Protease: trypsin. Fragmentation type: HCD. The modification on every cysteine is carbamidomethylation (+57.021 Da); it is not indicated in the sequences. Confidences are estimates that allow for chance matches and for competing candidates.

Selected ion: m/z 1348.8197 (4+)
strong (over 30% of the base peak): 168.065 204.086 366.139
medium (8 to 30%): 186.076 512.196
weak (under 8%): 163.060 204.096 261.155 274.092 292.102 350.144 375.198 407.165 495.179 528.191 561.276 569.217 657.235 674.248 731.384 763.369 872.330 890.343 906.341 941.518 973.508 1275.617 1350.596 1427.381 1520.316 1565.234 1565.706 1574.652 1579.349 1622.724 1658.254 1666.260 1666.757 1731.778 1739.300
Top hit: unknown